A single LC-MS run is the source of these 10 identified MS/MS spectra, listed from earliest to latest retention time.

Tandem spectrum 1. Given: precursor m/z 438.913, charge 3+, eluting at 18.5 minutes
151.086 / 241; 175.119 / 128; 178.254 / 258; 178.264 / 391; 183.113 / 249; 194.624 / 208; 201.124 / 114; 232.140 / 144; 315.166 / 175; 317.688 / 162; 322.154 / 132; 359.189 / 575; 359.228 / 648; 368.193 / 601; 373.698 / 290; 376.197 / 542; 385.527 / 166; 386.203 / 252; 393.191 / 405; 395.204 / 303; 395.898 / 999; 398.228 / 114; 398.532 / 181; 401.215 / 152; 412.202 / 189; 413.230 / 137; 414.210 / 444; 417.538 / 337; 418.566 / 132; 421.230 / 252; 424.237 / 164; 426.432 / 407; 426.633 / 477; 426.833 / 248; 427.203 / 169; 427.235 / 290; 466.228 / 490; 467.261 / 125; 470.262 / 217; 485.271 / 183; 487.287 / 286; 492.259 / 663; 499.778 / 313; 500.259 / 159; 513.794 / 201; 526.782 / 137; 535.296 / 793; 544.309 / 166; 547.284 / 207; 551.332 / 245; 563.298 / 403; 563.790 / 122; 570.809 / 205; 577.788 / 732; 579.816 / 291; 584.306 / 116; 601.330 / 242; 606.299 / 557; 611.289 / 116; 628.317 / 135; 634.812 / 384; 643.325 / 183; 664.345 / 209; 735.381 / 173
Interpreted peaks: 175.119 (y_1); 232.140 (y_2); 194.624 (y_3(2+)); 373.698 (y_6(2+)); 395.898 (y_10(3+)); 570.809 (b_10(2+)); 500.259 (y_4-NH3); 628.317 (y_5-NH3); 499.778 (y_8-NH3(2+)); 535.296 (y_9-NH3(2+)); 551.332 (b_5-H2O); 201.124 (a_2)
Candidate sequences:
#1 EVARLTQERGR | very likely, 90%

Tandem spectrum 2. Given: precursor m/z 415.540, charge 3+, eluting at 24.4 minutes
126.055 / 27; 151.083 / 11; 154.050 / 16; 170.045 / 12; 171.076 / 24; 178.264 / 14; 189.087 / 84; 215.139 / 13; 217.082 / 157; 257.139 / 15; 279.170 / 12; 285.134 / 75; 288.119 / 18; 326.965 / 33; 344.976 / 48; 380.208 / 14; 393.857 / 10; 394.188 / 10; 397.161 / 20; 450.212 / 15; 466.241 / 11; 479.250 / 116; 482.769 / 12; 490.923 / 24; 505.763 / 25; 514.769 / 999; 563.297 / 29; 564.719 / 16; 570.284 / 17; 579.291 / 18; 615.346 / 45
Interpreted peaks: 466.241 (y_9(2+)); 514.769 (y_10(2+)); 579.291 (y_11(2+)); 217.082 (b_2); 570.284 (b_11(2+)); 505.763 (y_10-H2O(2+)); 189.087 (a_2)
Candidate sequences:
#1 SEPSAFLRGHGS | very likely, 90%

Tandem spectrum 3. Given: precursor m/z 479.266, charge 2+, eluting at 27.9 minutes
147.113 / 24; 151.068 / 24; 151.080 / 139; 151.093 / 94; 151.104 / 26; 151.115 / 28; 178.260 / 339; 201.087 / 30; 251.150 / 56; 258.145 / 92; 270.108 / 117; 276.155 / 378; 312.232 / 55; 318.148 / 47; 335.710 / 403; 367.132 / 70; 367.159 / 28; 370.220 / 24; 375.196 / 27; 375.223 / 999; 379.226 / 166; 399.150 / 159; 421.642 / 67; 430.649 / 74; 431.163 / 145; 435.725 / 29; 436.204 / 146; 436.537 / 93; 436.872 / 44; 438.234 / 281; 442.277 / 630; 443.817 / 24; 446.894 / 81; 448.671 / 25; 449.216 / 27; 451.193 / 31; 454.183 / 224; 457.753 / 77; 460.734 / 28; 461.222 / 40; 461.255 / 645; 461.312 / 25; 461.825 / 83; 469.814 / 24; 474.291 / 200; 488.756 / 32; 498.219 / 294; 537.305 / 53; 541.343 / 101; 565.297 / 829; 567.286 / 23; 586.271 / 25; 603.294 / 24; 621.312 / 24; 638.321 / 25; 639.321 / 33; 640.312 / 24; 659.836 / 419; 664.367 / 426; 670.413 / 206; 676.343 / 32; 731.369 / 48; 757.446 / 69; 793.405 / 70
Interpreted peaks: 147.113 (y_1); 276.155 (y_2); 375.223 (y_3); 474.291 (y_4); 670.413 (y_6); 335.710 (y_6(2+)); 757.446 (y_7); 379.226 (y_7(2+)); 201.087 (b_2); 258.145 (y_2-H2O); 370.220 (y_7-H2O(2+)); 270.108 (b_3-H2O); 367.159 (b_4-H2O); 565.297 (b_6-H2O); 664.367 (b_7-H2O); 793.405 (b_8-H2O)
Candidate sequences:
#1 EASPVVVEK | near certain, 99%

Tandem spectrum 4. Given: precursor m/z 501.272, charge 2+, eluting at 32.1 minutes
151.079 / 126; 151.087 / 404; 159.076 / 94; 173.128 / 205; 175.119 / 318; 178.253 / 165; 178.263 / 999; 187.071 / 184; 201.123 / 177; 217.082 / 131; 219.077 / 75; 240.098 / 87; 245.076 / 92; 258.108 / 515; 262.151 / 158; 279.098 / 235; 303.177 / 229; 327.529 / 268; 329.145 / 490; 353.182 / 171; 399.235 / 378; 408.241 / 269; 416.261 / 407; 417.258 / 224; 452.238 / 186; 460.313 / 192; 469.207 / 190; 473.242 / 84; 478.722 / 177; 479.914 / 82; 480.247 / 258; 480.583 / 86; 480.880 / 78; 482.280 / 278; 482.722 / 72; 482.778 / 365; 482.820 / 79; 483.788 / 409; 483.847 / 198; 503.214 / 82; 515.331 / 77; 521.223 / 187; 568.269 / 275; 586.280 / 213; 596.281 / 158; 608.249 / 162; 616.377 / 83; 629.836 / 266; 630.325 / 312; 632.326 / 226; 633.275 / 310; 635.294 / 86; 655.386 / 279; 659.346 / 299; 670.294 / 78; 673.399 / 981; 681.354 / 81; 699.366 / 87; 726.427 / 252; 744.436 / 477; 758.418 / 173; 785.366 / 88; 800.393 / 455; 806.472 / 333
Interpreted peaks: 175.119 (y_1); 303.177 (y_2); 416.261 (y_3); 515.331 (y_4); 616.377 (y_5); 673.399 (y_6); 744.436 (y_7); 408.241 (y_8(2+)); 187.071 (b_2); 258.108 (b_3); 329.145 (b_4); 586.280 (b_7); 699.366 (b_8); 399.235 (y_3-NH3); 655.386 (y_6-H2O); 726.427 (y_7-H2O); 240.098 (b_3-H2O); 469.207 (b_6-H2O); 568.269 (b_7-H2O); 681.354 (b_8-H2O); 159.076 (a_2)
Candidate sequences:
#1 DAAAGTVLQR | near certain, 99%

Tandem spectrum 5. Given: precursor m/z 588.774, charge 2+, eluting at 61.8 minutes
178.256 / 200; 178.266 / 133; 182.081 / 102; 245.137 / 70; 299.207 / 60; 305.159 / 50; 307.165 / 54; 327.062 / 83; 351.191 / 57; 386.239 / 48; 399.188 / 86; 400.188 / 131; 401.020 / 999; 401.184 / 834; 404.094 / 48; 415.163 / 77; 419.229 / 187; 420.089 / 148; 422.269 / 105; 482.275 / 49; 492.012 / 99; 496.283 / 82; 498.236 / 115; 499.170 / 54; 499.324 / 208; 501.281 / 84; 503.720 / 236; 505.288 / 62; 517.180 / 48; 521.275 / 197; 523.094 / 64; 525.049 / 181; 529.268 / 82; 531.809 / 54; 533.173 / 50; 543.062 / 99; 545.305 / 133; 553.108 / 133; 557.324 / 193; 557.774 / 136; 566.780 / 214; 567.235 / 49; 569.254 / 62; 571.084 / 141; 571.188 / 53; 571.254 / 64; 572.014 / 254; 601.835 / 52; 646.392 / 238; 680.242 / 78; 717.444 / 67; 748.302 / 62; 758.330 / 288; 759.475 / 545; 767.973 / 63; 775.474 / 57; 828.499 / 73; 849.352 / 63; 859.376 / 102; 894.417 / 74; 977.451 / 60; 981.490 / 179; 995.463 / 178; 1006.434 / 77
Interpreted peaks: 182.081 (y_1); 1006.434 (y_7); 503.720 (y_7(2+)); 894.417 (b_7); 995.463 (b_8); 498.236 (b_8(2+)); 977.451 (b_8-H2O)
Candidate sequences:
#1 AVFDKM[+15.9949]WTY | very likely, 90%

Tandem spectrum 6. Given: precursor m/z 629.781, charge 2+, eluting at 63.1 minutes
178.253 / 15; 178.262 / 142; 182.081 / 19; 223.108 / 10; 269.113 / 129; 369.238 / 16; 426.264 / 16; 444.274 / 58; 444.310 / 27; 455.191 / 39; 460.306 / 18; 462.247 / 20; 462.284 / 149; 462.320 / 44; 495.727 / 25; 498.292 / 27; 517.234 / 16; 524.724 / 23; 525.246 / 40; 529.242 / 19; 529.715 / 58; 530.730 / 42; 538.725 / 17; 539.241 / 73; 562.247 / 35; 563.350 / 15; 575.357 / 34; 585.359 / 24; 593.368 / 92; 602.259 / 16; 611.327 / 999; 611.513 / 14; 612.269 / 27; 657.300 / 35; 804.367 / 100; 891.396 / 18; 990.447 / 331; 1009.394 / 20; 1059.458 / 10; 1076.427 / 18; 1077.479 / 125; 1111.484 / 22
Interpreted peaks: 182.081 (y_1); 269.113 (y_2); 455.191 (y_3); 602.259 (y_4); 529.242 (b_4); 657.300 (b_5); 804.367 (b_6); 990.447 (b_7); 495.727 (b_7(2+)); 1077.479 (b_8); 539.241 (b_8(2+)); 1059.458 (b_8-H2O); 530.730 (b_8-NH3(2+))
Candidate sequences:
#1 YLHDQFWSY | near certain, 99%

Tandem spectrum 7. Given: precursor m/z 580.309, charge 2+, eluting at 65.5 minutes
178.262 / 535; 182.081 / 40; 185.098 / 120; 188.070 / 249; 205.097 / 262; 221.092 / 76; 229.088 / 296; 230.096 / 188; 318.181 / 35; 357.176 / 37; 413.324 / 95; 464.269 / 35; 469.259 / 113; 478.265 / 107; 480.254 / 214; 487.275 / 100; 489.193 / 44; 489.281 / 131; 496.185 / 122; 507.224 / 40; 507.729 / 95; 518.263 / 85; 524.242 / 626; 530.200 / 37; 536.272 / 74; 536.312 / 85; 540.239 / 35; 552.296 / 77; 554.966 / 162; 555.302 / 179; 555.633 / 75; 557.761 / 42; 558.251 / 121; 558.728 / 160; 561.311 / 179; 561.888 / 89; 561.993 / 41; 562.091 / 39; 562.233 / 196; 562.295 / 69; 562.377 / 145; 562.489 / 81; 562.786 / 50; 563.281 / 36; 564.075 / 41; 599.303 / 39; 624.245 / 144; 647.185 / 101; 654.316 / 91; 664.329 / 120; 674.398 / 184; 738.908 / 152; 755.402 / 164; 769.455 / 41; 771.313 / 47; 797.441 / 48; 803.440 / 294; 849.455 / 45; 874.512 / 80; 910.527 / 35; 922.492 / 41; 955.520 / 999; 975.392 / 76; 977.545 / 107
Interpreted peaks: 205.097 (y_1); 318.181 (y_2); 561.311 (y_4); 674.398 (y_5); 803.440 (y_6); 487.275 (y_8(2+)); 357.176 (b_4); 599.303 (b_6); 755.402 (b_7); 955.520 (b_9); 478.265 (b_9(2+)); 469.259 (b_9-H2O(2+))
Candidate sequences:
#1 GEAVELRSLW | near certain, 99%

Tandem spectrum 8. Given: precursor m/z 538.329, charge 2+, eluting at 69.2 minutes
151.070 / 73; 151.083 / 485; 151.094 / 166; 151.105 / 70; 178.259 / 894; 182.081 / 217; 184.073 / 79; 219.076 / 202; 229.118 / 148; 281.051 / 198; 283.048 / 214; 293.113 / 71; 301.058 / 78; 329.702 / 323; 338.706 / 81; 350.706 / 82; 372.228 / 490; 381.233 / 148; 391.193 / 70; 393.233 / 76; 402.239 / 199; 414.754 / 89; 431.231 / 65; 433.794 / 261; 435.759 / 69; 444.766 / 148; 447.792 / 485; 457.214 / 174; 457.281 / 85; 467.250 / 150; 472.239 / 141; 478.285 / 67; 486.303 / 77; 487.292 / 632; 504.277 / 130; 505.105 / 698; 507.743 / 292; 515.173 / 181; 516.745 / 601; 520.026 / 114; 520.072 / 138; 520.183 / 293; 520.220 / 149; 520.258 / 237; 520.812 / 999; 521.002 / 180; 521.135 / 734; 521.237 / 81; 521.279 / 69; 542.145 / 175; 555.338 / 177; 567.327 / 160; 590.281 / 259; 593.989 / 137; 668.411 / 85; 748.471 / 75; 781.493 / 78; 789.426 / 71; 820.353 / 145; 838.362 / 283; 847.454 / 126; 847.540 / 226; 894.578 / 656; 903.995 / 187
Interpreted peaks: 182.081 (y_1); 748.471 (y_6); 847.540 (y_7); 229.118 (b_2); 668.411 (b_6); 781.493 (b_7); 894.578 (b_8); 447.792 (b_8(2+))
Candidate sequences:
#1 VEVAIRLLY | very likely, 90%

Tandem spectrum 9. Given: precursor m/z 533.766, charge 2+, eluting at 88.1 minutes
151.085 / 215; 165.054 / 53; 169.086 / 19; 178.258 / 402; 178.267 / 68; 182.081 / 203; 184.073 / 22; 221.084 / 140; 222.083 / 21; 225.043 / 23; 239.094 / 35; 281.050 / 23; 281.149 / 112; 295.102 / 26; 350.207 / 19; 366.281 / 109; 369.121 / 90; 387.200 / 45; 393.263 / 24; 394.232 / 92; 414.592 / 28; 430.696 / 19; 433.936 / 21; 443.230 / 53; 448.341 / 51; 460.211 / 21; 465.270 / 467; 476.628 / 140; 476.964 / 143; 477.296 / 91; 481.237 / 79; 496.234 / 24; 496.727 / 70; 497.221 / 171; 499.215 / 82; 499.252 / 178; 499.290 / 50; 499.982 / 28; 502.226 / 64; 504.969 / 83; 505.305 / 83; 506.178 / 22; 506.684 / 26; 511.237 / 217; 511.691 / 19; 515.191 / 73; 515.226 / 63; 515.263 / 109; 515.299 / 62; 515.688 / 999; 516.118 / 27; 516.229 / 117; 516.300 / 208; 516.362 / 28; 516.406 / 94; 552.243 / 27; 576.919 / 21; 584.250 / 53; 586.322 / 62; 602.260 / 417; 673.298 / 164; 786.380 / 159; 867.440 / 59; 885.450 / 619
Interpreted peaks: 182.081 (y_1); 281.149 (y_2); 394.232 (y_3); 465.270 (y_4); 602.260 (b_5); 673.298 (b_6); 786.380 (b_7); 885.450 (b_8); 584.250 (b_5-H2O); 867.440 (b_8-H2O)
Candidate sequences:
#1 FSFGYALVY | near certain, 98%

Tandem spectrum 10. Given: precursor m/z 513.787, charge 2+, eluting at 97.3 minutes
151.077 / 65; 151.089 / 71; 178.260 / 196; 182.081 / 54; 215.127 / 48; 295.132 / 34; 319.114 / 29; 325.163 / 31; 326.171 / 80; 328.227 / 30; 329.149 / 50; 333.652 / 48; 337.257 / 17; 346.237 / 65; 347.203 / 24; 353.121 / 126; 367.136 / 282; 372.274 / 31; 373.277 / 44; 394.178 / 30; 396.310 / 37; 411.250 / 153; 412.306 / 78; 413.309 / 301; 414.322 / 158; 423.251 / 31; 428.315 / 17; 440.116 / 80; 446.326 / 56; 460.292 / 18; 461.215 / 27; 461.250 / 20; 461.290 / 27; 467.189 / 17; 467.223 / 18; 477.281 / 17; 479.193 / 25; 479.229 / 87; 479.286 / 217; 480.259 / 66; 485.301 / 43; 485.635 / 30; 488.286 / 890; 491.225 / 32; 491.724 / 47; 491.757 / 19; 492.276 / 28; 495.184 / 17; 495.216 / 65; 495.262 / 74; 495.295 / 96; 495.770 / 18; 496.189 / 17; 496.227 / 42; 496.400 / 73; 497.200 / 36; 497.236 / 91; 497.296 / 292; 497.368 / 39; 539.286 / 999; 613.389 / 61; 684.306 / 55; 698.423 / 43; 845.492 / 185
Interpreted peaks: 182.081 (y_1); 329.149 (y_2); 539.286 (y_4); 488.286 (b_5); 698.423 (b_7); 845.492 (b_8); 460.292 (a_5)
Candidate sequences:
#1 IFGGIPLFY | very likely, 90%

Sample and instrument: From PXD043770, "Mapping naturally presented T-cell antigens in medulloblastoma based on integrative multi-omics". The sample was prepared from Homo sapiens. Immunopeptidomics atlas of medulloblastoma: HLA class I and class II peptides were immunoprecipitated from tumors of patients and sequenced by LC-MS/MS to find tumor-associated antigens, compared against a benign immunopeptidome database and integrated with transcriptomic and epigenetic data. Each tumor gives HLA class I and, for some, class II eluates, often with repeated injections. Sample details: material: brain tumor tissue; clinical group: medulloblastoma; extract: HLA class I immunoprecipitation (W6/32). Data were acquired on peptides that had not been treated with a protease. Instrument and fragmentation method: Orbitrap Fusion Lumos, CID.